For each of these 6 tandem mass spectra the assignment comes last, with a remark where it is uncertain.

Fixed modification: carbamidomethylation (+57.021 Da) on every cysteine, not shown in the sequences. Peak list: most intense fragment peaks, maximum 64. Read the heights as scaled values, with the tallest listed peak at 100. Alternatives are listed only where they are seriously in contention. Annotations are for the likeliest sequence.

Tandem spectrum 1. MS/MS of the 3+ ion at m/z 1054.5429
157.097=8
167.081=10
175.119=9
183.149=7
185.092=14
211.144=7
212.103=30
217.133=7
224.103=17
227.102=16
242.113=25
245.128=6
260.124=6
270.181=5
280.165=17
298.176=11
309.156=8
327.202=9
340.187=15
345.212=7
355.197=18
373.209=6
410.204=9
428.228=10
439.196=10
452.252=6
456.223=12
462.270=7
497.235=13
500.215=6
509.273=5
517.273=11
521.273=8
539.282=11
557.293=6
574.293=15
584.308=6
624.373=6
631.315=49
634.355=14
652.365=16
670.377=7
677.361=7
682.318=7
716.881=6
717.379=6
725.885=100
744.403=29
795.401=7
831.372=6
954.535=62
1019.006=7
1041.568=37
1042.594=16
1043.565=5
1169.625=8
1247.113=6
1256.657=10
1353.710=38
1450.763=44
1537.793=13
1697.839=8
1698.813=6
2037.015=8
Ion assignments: [(157.097, "PS-CO internal"), (167.081, "PS-H2O internal"), (175.119, "y1"), (183.149, "LP-CO internal"), (185.092, "PS internal"), (211.144, "LP internal"), (212.103, "PN internal"), (217.133, "PF-CO internal"), (227.102, "PE internal"), (242.113, "b3-H2O"), (245.128, "PF internal"), (260.124, "b3"), (280.165, "SLP-H2O internal"), (298.176, "SLP internal"), (309.156, "PNP internal"), (340.187, "PEL internal"), (345.212, "a4"), (355.197, "b4-H2O"), (373.209, "b4"), (410.204, "PPSQ internal"), (452.252, "b5-H2O"), (456.223, "PNPF internal"), (497.235, "PPSQS internal"), (500.215, "PELC internal"), (509.273, "PSIPN internal"), (517.273, "y5"), (539.282, "b6-H2O"), (557.293, "b6"), (574.293, "y6"), (584.308, "PFPEL internal"), (631.315, "y7"), (652.365, "b7-H2O"), (670.377, "b7"), (677.361, "y14++"), (682.318, "PNPFPE internal"), (716.881, "y15-H2O++"), (717.379, "y15-NH3++"), (725.885, "y15++"), (744.403, "y8"), (954.535, "y10"), (1019.006, "y20++"), (1041.568, "y11"), (1169.625, "y12"), (1256.657, "y13"), (1353.710, "y14"), (1450.763, "y15"), (1537.793, "y16"), (1697.839, "y17"), (2037.015, "y20")]
Possible sequences: {"ATSLPSIPNPFPELCSPPSQSPILGGPSSAR": "99%"}

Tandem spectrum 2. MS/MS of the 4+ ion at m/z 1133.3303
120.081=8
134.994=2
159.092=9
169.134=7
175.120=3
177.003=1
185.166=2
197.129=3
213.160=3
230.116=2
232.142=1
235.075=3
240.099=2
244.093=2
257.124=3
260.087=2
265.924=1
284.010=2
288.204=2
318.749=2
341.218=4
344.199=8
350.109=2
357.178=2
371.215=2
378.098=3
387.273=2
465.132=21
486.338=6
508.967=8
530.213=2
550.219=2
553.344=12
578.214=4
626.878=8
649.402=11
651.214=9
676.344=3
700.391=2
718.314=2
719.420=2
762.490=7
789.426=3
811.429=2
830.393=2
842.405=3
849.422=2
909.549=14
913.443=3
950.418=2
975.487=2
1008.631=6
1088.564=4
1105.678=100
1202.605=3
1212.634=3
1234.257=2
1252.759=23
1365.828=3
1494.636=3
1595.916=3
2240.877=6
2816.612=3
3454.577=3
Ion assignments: [(120.081, "F immonium"), (159.092, "W immonium"), (169.134, "PV-CO internal"), (175.120, "y1"), (185.166, "a2"), (197.129, "PV internal"), (213.160, "b2"), (230.116, "QT internal"), (235.075, "SM[Oxidation] internal"), (257.124, "QQ internal"), (288.204, "y2"), (341.218, "b3"), (344.199, "FPV internal"), (378.098, "M[Oxidation]DD internal"), (387.273, "y3"), (465.132, "SM[Oxidation]DD internal"), (486.338, "y4"), (553.344, "y9++"), (626.878, "y10++"), (649.402, "y5"), (762.490, "y6"), (909.549, "y7"), (975.487, "b8"), (1008.631, "y8"), (1088.564, "b9"), (1105.678, "y9"), (1252.759, "y10"), (1365.828, "y11")]
Possible sequences: {"VIQQTFEEISQSVLASLHEDFLWSM[Oxidation]DDLFPVFLYVVLR": "90%"}

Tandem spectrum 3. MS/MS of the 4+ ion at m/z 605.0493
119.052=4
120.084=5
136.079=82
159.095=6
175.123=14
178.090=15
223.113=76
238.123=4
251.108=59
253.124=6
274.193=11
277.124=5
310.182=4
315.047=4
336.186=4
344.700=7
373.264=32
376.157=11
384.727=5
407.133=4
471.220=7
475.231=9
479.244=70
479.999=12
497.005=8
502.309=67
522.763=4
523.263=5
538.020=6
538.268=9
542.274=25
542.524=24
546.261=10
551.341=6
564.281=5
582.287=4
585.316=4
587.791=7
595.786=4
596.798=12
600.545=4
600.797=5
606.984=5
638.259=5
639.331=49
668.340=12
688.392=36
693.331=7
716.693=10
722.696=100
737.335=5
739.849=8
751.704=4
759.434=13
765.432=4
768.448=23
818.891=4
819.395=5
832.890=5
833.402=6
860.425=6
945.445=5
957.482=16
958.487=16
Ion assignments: [(136.079, "Y immonium"), (336.186, "y5-NH3++"), (344.700, "y5++"), (600.545, "precursor-H2O++++"), (600.797, "precursor-NH3++++"), (688.392, "y5"), (759.434, "y6"), (945.445, "y16++")]
Possible sequences: {"PGPYICAEWEMGGLPAWLLEK": "45%"}

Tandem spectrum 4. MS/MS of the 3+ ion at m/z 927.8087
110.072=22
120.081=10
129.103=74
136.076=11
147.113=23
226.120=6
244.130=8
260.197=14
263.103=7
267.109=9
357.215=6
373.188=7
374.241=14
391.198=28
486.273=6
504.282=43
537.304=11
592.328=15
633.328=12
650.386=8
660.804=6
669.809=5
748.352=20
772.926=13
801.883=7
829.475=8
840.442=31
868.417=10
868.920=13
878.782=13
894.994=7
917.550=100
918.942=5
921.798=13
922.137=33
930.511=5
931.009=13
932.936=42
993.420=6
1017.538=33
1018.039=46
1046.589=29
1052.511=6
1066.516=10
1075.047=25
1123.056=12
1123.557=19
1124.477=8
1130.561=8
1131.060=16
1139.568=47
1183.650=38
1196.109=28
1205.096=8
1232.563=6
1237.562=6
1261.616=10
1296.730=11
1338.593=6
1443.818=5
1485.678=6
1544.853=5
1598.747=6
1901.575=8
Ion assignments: [(110.072, "H immonium"), (120.081, "F immonium"), (129.103, "y1-H2O"), (136.076, "Y immonium"), (147.113, "y1"), (244.130, "DK internal"), (260.197, "y2"), (267.109, "HE internal"), (357.215, "y3-NH3"), (374.241, "y3"), (391.198, "LYN internal"), (504.282, "LYNL internal"), (537.304, "y4"), (592.328, "y10++"), (650.386, "y5"), (660.804, "b11-H2O++"), (669.809, "b11++"), (772.926, "y13++"), (829.475, "y14++"), (868.417, "b14++"), (868.920, "b14++ iso1"), (894.994, "y15++"), (917.550, "y8"), (921.798, "precursor-H2O+++"), (922.137, "precursor-NH3+++"), (930.511, "y16++"), (932.936, "b15++"), (1046.589, "y9"), (1066.516, "b18++"), (1123.056, "b19++"), (1123.557, "b19++ iso1"), (1124.477, "b9"), (1183.650, "y10"), (1237.562, "b10"), (1261.616, "b21++"), (1296.730, "y11"), (1485.678, "b12"), (1544.853, "y13")]
Possible sequences: {"[Carbamyl]-FDKIEDMAMLTFLHEPAVLYNLK": "99%"}

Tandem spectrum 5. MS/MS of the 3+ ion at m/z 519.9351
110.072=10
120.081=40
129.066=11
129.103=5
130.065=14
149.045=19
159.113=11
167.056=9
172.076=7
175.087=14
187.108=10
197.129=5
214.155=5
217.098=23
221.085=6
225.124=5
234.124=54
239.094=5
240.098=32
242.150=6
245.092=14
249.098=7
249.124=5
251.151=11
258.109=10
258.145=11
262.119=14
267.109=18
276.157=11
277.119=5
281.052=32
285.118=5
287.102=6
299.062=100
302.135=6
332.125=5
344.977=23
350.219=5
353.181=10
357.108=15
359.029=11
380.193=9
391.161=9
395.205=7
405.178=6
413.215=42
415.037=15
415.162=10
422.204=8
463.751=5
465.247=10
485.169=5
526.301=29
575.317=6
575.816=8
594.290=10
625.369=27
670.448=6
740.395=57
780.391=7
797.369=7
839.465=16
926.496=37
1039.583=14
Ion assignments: [(110.072, "H immonium"), (120.081, "F immonium"), (129.103, "y1-H2O"), (159.113, "SV-CO internal"), (187.108, "SV internal"), (214.155, "QL-CO internal"), (234.124, "a2"), (242.150, "QL internal"), (245.092, "b2-NH3"), (249.098, "HE-H2O internal"), (249.124, "FQ[Deamidated]-CO internal"), (251.151, "LH internal"), (258.109, "Q[Deamidated]Q internal"), (258.145, "y2-H2O"), (262.119, "b2"), (267.109, "HE internal"), (276.157, "y2"), (277.119, "FQ[Deamidated] internal"), (302.135, "SVD internal"), (350.219, "VLH internal"), (380.193, "LHE internal"), (391.161, "b3"), (395.205, "y3-H2O"), (405.178, "FQ[Deamidated]Q internal"), (413.215, "y3"), (463.751, "y8++"), (465.247, "DVLH internal"), (526.301, "y4"), (575.317, "y10-H2O++"), (575.816, "y10-NH3++"), (625.369, "y5"), (740.395, "y6"), (839.465, "y7"), (926.496, "y8"), (1039.583, "y9")]
Possible sequences: {"NFQ[Deamidated]QLSVDVLHEK": "90%", "NFQQ[Deamidated]LSVDVLHEK": "5%"}
The peaks do not settle the modification site.

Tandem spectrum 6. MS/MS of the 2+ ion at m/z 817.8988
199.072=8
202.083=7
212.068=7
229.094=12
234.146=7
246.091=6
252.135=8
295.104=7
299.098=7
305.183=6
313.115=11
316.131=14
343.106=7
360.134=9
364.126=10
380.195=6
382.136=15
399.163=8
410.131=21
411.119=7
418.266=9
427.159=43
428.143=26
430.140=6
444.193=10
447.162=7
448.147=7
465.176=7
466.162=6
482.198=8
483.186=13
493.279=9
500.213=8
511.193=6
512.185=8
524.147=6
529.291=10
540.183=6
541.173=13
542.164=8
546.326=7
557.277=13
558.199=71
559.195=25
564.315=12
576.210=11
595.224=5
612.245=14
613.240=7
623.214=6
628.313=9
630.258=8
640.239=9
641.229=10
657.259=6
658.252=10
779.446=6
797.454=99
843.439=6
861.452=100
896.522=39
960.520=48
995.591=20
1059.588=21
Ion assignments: [(199.072, "b2-H2O"), (202.083, "SN internal"), (229.094, "NN internal"), (234.146, "y2"), (246.091, "NM internal"), (305.183, "y3"), (313.115, "b3-H2O"), (316.131, "PAM[Oxidation] internal"), (360.134, "NNM internal"), (418.266, "y4"), (427.159, "b4-H2O"), (428.143, "b4-NH3"), (444.193, "PAM[Oxidation]Q internal"), (546.326, "y5"), (557.277, "PAM[Oxidation]QL internal"), (558.199, "b5-H2O"), (576.210, "b5"), (628.313, "PAM[Oxidation]QLA internal"), (658.252, "b6-NH3"), (797.454, "y8-CH4SO"), (843.439, "y8-H2O"), (861.452, "y8"), (896.522, "y9-CH4SO"), (960.520, "y9"), (995.591, "y10-CH4SO"), (1059.588, "y10")]
Possible sequences: {"ESNNMVVPAM[Oxidation]QLASK": "99%"}

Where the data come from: Sample: Homo sapiens. Protease: trypsin. These are HCD spectra.